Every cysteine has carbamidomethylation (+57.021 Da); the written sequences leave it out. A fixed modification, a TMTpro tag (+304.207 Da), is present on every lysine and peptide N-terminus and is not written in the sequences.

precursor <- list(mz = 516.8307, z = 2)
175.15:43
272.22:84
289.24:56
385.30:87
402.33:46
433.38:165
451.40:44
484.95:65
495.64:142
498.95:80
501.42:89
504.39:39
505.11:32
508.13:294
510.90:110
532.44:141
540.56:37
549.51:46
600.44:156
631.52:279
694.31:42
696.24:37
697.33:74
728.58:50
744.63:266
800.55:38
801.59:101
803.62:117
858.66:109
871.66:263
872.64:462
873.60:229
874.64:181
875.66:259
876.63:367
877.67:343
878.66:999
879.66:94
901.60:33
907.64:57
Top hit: QVVIGGR [99%]
Formula: C39[13C]7H82N12[15N]2O12 | Precursor error: +5.4 ppm | Protein: Structural maintenance of chromosomes protein 2 (SMC2, O95347) | Protein positions: 106-112 | Observed mass: 1031.647 Da
Identified fragments: 175.15 y1 | 272.22 y3-NH3 | 289.24 y3 | 385.30 y4-NH3 | 402.33 y4 | 433.38 b1 | 501.42 y5 | 504.39 a2 | 508.13 prec-H2O++ | 532.44 b2 | 600.44 y6 | 631.52 b3 | 744.63 b4 | 801.59 b5 | 858.66 b6

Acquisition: Species: Homo sapiens. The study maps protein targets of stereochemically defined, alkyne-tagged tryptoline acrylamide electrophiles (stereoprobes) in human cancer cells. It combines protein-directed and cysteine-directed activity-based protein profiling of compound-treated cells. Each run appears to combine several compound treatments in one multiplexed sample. Experimental condition: strain: Ramos; material: cells. Proteins were subjected to digestion with trypsin. MS/MS fragmentation: CID. Fragment m/z values are accurate only to about 0.5.